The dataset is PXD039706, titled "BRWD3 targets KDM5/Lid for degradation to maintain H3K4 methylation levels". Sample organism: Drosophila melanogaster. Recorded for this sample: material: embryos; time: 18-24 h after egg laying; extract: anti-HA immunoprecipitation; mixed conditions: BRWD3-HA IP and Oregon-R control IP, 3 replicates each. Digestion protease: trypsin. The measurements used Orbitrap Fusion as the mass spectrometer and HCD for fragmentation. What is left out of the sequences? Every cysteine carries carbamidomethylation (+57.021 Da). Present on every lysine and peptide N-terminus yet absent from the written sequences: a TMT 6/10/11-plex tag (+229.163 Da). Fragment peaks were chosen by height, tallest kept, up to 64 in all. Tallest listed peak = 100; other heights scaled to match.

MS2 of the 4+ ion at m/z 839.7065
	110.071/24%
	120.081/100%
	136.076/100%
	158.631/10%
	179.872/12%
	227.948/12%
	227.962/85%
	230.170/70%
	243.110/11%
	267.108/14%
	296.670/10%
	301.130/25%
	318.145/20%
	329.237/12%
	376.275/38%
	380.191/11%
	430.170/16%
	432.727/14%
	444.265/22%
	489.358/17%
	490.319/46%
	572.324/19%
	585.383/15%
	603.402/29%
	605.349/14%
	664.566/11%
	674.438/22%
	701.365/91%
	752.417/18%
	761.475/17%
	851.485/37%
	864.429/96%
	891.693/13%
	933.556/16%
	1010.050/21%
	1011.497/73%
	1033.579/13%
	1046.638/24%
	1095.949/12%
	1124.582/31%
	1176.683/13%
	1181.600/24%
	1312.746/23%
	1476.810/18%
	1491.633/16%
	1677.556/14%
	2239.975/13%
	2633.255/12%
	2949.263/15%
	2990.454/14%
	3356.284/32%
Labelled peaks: 376.275 = y1 +K; 490.319 = y2 +N; 603.402 = y3 +L; 674.438 = y4 +A; 761.475 = y5 +S; 933.556 = y7 +TA; 1046.638 = y8 +I; 1312.746 = y10 +HE; 851.485 = y13^2 +LLY; 1010.050 = y16^2 +PYG; 329.237 = b1 +V; 444.265 = b2 +D; 572.324 = b3 +Q; 701.365 = b4 +E; 864.429 = b5 +Y; 1011.497 = b6 +F; 1124.582 = b7 +L; 267.108 = internal HE; 301.130 = internal YH; 318.145 = internal PYG; 380.191 = internal HEI; 430.170 = internal YHE; 110.071 = Imm-H; 120.081 = Imm-F; 136.076 = Imm-Y; 230.170 = whole tag
Interpretation: VDQEYFLVNPYGLLYHEITASALNK
Probability: 99%
Alternative assignments: none found
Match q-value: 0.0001; Protein match: Protein hu-li tai shao (hts, Q02645); Protein positions: 149-173; Neutral mass: 3354.797 Da; Residues the ladder does not order: V8-N9, P10-G12, L13-Y15, H16-E17, T19-A20